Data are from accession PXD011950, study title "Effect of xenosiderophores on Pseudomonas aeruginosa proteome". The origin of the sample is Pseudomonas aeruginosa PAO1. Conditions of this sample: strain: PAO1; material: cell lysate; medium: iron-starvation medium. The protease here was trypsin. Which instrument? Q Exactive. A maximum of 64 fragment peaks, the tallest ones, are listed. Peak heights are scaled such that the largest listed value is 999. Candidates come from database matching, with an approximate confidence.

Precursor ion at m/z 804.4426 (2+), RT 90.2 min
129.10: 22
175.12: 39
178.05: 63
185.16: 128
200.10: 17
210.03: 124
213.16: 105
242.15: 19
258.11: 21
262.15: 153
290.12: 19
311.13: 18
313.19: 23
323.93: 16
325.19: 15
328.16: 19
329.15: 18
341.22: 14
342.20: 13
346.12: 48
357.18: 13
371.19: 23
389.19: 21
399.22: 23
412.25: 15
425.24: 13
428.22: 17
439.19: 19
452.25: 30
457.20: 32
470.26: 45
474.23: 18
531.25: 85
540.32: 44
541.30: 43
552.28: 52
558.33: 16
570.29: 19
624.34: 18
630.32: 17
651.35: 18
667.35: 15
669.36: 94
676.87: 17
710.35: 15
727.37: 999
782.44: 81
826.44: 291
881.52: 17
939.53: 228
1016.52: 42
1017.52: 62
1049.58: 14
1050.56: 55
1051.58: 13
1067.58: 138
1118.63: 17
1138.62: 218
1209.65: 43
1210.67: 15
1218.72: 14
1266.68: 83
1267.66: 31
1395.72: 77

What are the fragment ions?
175.12 is y1; 262.15 is y2; 474.23 is y4; 531.25 is y5; 630.32 is y6; 727.37 is y7; 826.44 is y8; 939.53 is y9; 1067.58 is y10; 1138.62 is y11; 1209.65 is y12; 1266.68 is y13; 1395.72 is y14; 213.16 is b2; 342.20 is b3; 399.22 is b4; 470.26 is b5; 541.30 is b6; 669.36 is b7; 782.44 is b8; 881.52 is b9; 457.20 is y4-NH3; 710.35 is y7-NH3; 1049.58 is y10-H2O; 1050.56 is y10-NH3; 452.25 is b5-H2O; 651.35 is b7-H2O; 185.16 is a2; 200.10 is internal AQ; 242.15 is internal QL; 258.11 is internal EGA; 313.19 is internal AQL; 328.16 is internal GAAQ; 329.15 is internal EGAA; 341.22 is internal QLV; 357.18 is internal VEGA; 412.25 is internal AQLV

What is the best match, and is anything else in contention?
{"LVEGAAQLVPVGPDSR": "secure, 99%"}

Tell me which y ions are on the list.
y1, y2, y4, y5, y6, y7, y8, y9, y10, y11, y12, y13 and y14.

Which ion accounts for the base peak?
That peak, m/z 727.37, is y7: the last 7 residues (PVGPDSR), charge 1+.

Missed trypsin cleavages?
None were missed.